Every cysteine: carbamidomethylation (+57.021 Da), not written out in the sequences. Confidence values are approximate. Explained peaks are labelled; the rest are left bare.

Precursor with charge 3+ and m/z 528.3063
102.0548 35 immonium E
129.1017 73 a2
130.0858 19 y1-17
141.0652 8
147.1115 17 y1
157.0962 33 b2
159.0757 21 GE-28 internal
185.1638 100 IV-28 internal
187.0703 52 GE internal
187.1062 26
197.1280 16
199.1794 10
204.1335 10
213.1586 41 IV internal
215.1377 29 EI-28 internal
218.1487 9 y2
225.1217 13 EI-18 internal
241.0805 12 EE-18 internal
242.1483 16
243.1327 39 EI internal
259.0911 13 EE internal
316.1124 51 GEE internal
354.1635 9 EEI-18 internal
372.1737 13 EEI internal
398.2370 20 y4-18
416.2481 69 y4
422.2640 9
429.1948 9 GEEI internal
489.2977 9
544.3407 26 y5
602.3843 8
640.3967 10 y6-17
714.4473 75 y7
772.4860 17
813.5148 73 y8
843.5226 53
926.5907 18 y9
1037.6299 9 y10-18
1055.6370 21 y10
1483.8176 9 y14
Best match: VGEEIEIVGIKPTAK (prob. 99%)
Mods: none | Chemical formula: C71H123N17O23 | Bond coverage: 10 of 14 | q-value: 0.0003 | Neutral mass: 1581.897 Da | Residues the ladder does not order: E3-I5, G9-I10, P12-T13

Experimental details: Proteolysis was carried out with trypsin. Instrument = Q Exactive. Processing: isotope clusters collapsed and converted to charge 1; other peaks left as measured.